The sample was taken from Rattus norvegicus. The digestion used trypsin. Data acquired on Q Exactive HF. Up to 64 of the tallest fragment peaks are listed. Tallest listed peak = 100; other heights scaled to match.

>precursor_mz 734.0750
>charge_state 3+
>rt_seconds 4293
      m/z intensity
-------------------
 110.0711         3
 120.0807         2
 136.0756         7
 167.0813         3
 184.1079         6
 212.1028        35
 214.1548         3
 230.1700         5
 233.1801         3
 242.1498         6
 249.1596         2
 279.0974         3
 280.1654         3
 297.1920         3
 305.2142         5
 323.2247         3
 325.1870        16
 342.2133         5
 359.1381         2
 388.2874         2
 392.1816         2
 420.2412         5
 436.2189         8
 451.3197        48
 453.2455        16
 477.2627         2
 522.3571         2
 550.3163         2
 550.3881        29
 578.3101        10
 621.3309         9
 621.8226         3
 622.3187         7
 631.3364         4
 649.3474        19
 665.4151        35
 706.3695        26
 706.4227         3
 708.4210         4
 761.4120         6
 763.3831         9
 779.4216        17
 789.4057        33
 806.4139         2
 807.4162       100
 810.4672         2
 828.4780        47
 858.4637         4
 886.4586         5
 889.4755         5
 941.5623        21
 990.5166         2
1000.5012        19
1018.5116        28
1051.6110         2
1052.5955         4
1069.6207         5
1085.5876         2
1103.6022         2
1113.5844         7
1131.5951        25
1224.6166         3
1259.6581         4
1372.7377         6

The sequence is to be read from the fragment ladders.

The precursor m/z of 734.0750 at charge 3+ translates to a neutral mass of 2199.203 Da.

Here is the y series, read from the C-terminus and starting from water plus a proton (19.018):
y1 451.3197: +432.3019 = K(+304.21)
y2 550.3881: +99.0684 = V
y3 665.4151: +115.0270 = D
y4 828.4780: +163.0629 = Y
y5 941.5623: +113.0843 = L/I
y6 1069.6207: +128.0584 = Q
Between the last y ion and the whole peptide (MH+): 1130.59 = residues left unassigned

From a start of one proton (1.007), the b ions read from the N-terminal end:
b1 420.2412: +419.2339 = D with the terminal +304.21
b2 477.2627: +57.0215 = G
b3 578.3101: +101.0474 = T
b4 649.3474: +71.0373 = A
b5 706.3695: +57.0221 = G
b6 807.4162: +101.0467 = T
b8 1018.5116: +211.0954 = possibly N + P
b9 1131.5951: +113.0835 = L/I
b10 1259.6581: +128.0630 = Q
b11 1372.7377: +113.0796 = L/I

That gives [TMTpro]-DGTAGT[211.0954]LQLYDVK[TMTpro]; these steps do not settle the rest. Leu and Ile weigh the same, so both are written L.

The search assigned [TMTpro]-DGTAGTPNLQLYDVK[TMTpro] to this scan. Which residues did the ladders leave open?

The gap of 211.0954 is PN, calculated 211.096.
Total: 2199.203 Da calculated, 2199.203 Da from the precursor.

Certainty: 0.99
Annotation: 136.0756 [immonium Y], 184.1079 [internal PN-CO], 212.1028 [internal PN], 214.1548 [internal LQ-CO], 242.1498 [internal LQ], 279.0974 [internal YD], 305.2142 [whole tag], 325.1870 [internal PNL], 392.1816 [internal LYD], 420.2412 [b1], 451.3197 [y1], 453.2455 [internal PNLQ], 477.2627 [b2], 550.3163 [a3], 550.3881 [y2], 578.3101 [b3], 631.3364 [b4-H2O], 649.3474 [b4], 665.4151 [y3], 706.3695 [b5], 779.4216 [a6], 789.4057 [b6-H2O], 807.4162 [b6], 810.4672 [y4-H2O], 828.4780 [y4], 886.4586 [b7-H2O], 941.5623 [y5], 990.5166 [a8], 1000.5012 [b8-H2O], 1018.5116 [b8], 1051.6110 [y6-H2O], 1052.5955 [y6-NH3], 1069.6207 [y6], 1103.6022 [a9], 1113.5844 [b9-H2O], 1131.5951 [b9], 1259.6581 [b10], 1372.7377 [b11]